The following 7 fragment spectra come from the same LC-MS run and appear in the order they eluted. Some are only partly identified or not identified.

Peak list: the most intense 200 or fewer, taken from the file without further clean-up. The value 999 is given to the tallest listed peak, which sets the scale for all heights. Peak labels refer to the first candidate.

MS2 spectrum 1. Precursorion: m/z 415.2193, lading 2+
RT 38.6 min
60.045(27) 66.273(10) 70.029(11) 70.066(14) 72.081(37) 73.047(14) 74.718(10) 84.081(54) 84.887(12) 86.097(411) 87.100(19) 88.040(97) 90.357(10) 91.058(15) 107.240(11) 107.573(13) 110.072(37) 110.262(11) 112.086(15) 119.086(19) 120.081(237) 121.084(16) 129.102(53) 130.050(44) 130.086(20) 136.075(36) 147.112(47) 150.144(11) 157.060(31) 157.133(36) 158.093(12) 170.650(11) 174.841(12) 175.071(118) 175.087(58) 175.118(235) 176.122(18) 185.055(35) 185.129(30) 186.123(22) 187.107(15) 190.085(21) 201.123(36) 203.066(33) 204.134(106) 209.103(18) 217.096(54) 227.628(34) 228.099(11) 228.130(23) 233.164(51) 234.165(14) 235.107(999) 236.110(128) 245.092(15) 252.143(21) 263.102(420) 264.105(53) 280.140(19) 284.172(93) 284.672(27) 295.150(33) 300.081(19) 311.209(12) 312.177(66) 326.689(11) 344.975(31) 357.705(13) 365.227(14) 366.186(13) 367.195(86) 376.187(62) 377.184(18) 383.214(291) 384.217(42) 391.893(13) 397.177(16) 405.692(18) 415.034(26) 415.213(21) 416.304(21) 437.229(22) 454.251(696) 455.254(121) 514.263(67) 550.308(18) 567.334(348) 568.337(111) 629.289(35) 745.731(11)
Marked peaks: 175.118 y1 +R, 312.177 y2 +H, 383.214 y3 +A, 454.251 y4 +A, 227.628 y4++, 567.334 y5 +L, 284.172 y5++, 357.705 y6++ +F, 263.102 b2 +DF, 376.187 b3 +L, 158.093 y1-NH3, 295.150 y2-NH3, 366.186 y3-NH3, 437.229 y4-NH3, 550.308 y5-NH3, 245.092 b2-H2O, 88.040 a1, 235.107 a2, 157.133 internal-LA-CO, 185.129 internal-LA, 209.103 internal-AH, 280.140 internal-AAH, 86.097 imm(L/I), 110.072 imm(H), 112.086 imm(R-NH3), 120.081 imm(F), 87.100 imm(L/I) isotope, 121.084 imm(F) isotope, 176.122 y1 isotope, 236.110 a2 isotope, 264.105 b2 isotope, 284.672 y5++ isotope, 384.217 y3 isotope, 455.254 y4 isotope, 568.337 y5 isotope
Peptide: DFLAAHR (prob. 99%)
Species: Bacillus atrophaeus

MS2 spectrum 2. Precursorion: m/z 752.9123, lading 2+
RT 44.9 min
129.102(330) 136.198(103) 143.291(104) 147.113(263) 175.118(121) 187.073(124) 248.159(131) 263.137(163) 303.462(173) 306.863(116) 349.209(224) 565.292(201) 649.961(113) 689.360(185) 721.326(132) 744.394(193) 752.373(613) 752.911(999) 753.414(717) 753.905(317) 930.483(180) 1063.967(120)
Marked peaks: 147.113 y1 +K, 248.159 y2 +T, 349.209 y3 +T, 930.483 y8, 129.102 y1-H2O, 744.394 p-NH3++, 752.911 p++, 753.414 p++ isotope
Peptide: KGFNKTYAVFTTK (prob. 90%)
Species: Bacillus atrophaeus

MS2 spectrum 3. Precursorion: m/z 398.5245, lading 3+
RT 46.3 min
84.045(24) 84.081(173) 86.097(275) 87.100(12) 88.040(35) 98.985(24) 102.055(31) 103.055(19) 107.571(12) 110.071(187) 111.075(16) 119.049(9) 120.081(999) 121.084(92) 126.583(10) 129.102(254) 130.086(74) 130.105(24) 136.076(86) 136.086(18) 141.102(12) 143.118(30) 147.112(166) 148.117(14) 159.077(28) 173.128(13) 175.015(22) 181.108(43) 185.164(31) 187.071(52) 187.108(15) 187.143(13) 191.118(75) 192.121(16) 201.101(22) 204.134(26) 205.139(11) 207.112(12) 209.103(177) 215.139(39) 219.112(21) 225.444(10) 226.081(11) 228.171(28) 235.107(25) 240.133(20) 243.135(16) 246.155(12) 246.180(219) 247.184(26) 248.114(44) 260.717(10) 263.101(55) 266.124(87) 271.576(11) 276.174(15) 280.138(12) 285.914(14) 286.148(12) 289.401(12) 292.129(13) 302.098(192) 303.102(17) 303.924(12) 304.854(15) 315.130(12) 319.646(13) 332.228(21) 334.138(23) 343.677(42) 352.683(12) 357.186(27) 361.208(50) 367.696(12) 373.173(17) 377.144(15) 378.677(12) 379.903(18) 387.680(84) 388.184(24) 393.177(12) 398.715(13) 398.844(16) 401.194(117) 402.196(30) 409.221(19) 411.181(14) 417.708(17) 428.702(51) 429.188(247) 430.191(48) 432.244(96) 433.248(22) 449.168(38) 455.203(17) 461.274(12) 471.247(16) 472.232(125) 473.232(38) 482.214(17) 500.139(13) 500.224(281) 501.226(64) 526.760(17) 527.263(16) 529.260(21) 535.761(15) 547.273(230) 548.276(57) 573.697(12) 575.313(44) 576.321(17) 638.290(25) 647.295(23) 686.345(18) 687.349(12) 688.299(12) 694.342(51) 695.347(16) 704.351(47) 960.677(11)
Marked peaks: 147.112 y1 +K, 246.180 y2 +V, 361.208 y3 +D, 181.108 y3++, 432.244 y4 +A, 547.273 y5 +D, 694.342 y6 +F, 209.103 b2 +HA, 266.124 b3 +G, 429.188 b4 +Y, 500.224 b5 +A, 647.295 b6 +F, 129.102 y1-H2O, 130.086 y1-NH3, 228.171 y2-H2O, 529.260 y5-H2O, 248.114 b3-H2O, 411.181 b4-H2O, 482.214 b5-H2O, 401.194 a4, 472.232 a5, 159.077 internal-DA-CO, 187.071 internal-DA, 191.118 internal-AF-CO, 207.112 internal-YA-CO, 219.112 internal-AF, 235.107 internal-YA, 263.101 internal-FD, 292.129 internal-AGY, 302.098 internal-DAD, 334.138 internal-AFD, 449.168 internal-FDAD, 84.081 imm(K-NH3), 88.040 imm(D), 110.071 imm(H), 120.081 imm(F), 136.076 imm(Y), 111.075 imm(H) isotope, 121.084 imm(F) isotope, 130.105 y1-H2O isotope, 148.117 y1 isotope, 192.121 internal-AF-CO isotope, 247.184 y2 isotope, 303.102 internal-DAD isotope, 402.196 a4 isotope, 430.191 b4 isotope, 433.248 y4 isotope, 473.232 a5 isotope, 501.226 b5 isotope, 548.276 y5 isotope, 695.347 y6 isotope
Peptide: HAGYAFDADVK (prob. 99%)
Species: Bacillus atrophaeus

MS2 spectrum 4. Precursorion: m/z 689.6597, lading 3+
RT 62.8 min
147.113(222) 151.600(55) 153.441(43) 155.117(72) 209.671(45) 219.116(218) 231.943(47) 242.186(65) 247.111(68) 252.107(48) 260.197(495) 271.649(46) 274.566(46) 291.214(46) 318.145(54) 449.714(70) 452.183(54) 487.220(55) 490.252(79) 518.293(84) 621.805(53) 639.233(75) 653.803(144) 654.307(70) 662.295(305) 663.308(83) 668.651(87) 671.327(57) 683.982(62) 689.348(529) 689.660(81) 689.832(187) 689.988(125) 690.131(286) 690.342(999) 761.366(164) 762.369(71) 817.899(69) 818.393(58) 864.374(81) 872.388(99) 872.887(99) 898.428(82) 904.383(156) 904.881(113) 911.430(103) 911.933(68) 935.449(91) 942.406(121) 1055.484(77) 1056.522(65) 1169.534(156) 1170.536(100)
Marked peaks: 147.113 y1 +K, 260.197 y2 +L, 490.252 y4 +DD, 662.295 y6 +GD, 761.366 y7 +V, 898.428 y8 +H, 449.714 y8++, 817.899 y14++, 247.111 b2 +M[+15.9949]V, 318.145 b3 +A, 942.406 b8, 1055.484 b9 +L, 1169.534 b10 +N, 653.803 b11++ +H, 904.383 b16++, 242.186 y2-H2O, 219.116 a2, 683.982 p-NH3+++, 689.660 p+++, 252.107 internal-NH, 654.307 b11++ isotope, 762.369 y7 isotope, 818.393 y14++ isotope, 904.881 b16++ isotope, 1170.536 b10 isotope
Peptide: M[+15.9949]VADHQMLLNHVGDDDLK (prob. 99%)
Species: Bacillus atrophaeus

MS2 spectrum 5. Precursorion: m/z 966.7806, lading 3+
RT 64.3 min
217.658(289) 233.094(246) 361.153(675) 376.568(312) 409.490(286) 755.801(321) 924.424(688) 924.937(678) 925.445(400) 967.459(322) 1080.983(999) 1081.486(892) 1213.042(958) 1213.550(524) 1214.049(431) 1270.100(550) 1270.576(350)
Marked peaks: 924.424 y17++, 1080.983 y20++ +SPE, 1213.042 y22++ +TY, 233.094 b2 +TM, 361.153 b3 +Q, 1081.486 y20++ isotope, 1213.550 y22++ isotope, 1214.049 y22++ 2nd isotope
Peptide: TMQITYSPEPGETKSEAEDEAEKAEK (prob. 60%)

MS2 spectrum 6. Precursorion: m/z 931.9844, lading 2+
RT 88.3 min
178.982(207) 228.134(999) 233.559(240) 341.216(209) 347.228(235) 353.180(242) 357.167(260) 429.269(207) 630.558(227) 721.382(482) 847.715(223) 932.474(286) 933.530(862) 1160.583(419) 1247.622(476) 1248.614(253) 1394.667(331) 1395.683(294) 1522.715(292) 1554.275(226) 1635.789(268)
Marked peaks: 347.228 y3 +VTK, 1160.583 y11, 1247.622 y12 +S, 1394.667 y13 +F, 1522.715 y15 +GA, 228.134 b2 +VQ, 341.216 b3 +I, 1248.614 y12 isotope
Peptide: VQIGAFSSQNNADALVTK (prob. 90%)
Species: Bacillus atrophaeus

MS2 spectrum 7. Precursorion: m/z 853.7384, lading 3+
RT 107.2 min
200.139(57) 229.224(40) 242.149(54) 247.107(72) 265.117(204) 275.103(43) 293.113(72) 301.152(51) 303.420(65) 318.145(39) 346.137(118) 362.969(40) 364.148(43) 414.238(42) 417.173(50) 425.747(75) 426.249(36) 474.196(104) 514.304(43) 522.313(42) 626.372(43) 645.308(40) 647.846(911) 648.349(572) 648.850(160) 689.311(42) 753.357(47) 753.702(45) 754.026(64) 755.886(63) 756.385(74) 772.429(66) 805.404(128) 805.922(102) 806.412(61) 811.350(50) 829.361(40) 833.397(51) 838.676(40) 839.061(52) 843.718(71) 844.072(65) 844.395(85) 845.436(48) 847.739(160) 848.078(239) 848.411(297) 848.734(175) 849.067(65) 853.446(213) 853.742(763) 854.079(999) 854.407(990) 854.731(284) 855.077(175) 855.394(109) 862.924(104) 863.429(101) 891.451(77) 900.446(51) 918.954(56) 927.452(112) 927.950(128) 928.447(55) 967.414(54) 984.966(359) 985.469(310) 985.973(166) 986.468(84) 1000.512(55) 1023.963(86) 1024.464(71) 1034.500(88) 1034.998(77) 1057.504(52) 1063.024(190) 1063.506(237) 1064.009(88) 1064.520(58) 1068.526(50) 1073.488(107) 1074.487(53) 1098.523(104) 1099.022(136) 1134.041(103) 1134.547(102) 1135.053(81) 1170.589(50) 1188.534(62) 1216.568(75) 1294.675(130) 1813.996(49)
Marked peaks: 1294.675 y11, 647.846 y11++, 755.886 y13++ +TD, 805.404 y14++ +V, 862.924 y15++ +D, 927.452 y16++ +E, 984.966 y17++ +D, 1034.500 y18++ +V, 1063.024 y19++ +G, 1098.523 y20++ +A, 1134.041 y21++ +A, 293.113 b2 +EY, 364.148 b3 +A, 918.954 y16-NH3++, 275.103 b2-H2O, 346.137 b3-H2O, 417.173 b4-H2O, 474.196 b5-H2O, 265.117 a2, 847.739 p-H2O+++, 648.349 y11++ isotope, 648.850 y11++ 2nd isotope, 756.385 y13++ isotope, 848.078 p-H2O+++ isotope, 848.411 p-H2O+++ 2nd isotope, 863.429 y15++ isotope, 927.950 y16++ isotope, 928.447 y16++ 2nd isotope, 985.469 y17++ isotope, 985.973 y17++ 2nd isotope, 986.468 y17++ 3rd isotope, 1034.998 y18++ isotope, 1099.022 y20++ isotope, 1134.547 y21++ isotope, 1135.053 y21++ 2nd isotope
Peptide: EYAAGVDEDVTDPFGGTLEVYRR (prob. 90%)
Species: Bacillus atrophaeus

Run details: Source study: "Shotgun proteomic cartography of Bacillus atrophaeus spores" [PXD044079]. The biological material was derived from Bacillus atrophaeus ATCC 9372. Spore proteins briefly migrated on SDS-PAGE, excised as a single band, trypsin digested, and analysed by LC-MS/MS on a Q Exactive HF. Conditions of this sample: strain: ATCC 9372; material: spores; extract: SDS-PAGE single band, trypsin digest. Digestion was done with trypsin. Acquisition was done on Q Exactive HF.